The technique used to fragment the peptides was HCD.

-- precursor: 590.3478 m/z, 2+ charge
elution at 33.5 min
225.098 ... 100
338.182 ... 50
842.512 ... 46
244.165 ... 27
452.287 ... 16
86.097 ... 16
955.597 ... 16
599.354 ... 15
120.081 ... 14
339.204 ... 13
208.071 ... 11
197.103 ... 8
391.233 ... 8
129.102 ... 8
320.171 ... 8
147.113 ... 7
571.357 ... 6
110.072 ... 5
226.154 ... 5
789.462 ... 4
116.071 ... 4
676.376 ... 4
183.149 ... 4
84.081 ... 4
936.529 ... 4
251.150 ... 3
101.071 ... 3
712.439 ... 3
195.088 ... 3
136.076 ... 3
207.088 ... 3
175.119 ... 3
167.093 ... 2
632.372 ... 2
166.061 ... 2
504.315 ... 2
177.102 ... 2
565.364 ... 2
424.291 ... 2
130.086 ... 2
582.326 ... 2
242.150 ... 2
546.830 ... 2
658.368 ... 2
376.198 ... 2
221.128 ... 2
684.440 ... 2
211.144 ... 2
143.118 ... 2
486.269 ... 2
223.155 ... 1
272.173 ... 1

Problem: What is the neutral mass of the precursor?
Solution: (m/z − 1.00728) × 2 = 1178.681 Da.

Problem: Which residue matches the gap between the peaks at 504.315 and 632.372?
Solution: The residue mass of glutamine (Q) is 128.059, which matches the gap of 128.057.

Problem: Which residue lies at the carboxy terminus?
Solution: Lysine [K].

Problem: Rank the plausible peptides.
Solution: SHLPIQLFPK
Match confidence: 0.99

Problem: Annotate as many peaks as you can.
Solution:
- K-NH3 immonium, 84.081
- L/I immonium, 86.097
- Q immonium, 101.071
- H immonium, 110.072
- F immonium, 120.081
- y1-H2O, 129.102
- y1-NH3, 130.086
- y1, 147.113
- LP-CO internal, 183.149
- a2, 197.103
- b2-H2O, 207.088
- LP internal, 211.144
- HL-CO internal, 223.155
- b2, 225.098
- y2-H2O, 226.154
- IQ internal, 242.150
- y2, 244.165
- HL internal, 251.150
- b3-H2O, 320.171
- b3, 338.182
- PIQ internal, 339.204
- y3, 391.233
- LPIQ internal, 452.287
- QLFP internal, 486.269
- y4, 504.315
- y9++, 546.830
- PIQLF internal, 599.354
- y5, 632.372
- b6-H2O, 658.368
- b6, 676.376
- b7, 789.462
- y7, 842.512
- b8, 936.529
- y8, 955.597

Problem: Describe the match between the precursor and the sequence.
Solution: The computed m/z is 590.3479; the error is therefore -0.1 ppm.

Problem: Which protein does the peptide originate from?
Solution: Sulfotransferase 2A1 (SULT2A1, Q06520), residues 98 to 107.

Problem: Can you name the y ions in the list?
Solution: y1, y2, y3, y4, y5, y7, y8 and y9.

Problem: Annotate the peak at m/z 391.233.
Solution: For m/z 391.233, the assignment is y3: the last 3 residues (FPK), charge 1+.